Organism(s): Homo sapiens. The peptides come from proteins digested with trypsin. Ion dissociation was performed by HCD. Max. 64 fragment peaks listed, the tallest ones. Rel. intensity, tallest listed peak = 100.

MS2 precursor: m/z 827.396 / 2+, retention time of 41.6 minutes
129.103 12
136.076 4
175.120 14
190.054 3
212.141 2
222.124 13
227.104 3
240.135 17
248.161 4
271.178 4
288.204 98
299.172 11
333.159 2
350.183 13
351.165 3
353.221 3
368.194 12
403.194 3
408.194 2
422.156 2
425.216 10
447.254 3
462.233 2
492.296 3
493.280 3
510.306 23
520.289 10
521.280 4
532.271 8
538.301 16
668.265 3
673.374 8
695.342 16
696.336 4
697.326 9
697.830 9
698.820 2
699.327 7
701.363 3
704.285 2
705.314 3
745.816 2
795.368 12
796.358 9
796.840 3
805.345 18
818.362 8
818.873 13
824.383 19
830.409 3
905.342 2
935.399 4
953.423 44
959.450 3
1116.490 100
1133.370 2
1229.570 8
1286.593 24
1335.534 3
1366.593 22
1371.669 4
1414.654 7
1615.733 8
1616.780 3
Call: [Gln->pyro-Glu]-QKQGIYEEYEDIR, 0.99
Elemental formula: C73H108N18O26
Calculated mass: 1652.7682 Da
Protein: Tyrosine-protein phosphatase non-receptor type 9 (PTPN9, P43378)
Position in protein: 299-311
Observed mass: 1652.777 Da
Explained peaks:
y1 +R	175.120
y2 +I	288.204
y4 +ED	532.271
y5 +Y	695.342
y6 +E	824.383
y7 +E	953.423
y8 +Y	1116.490
y9 +I	1229.570
y10 +G	1286.593
y11 +Q	1414.654
b2 +[Gln->pyro-Glu]-QK	240.135
b3 +Q	368.194
b4 +G	425.216
b5 +I	538.301
b6 +Y	701.363
b7 +E	830.409
b8 +E	959.450
b11 +YED	1366.593
y2-NH3	271.178
y11-H2O 2+	698.820
b2-H2O	222.124
b3-H2O	350.183
b3-NH3	351.165
b4-NH3	408.194
b5-H2O	520.289
b5-NH3	521.280
a2	212.141
a5	510.306
a6	673.374
parent-NH3 2+	818.873
internal-QGI	299.172
internal-YEE	422.156
internal-QGIY	462.233
immonium Y	136.076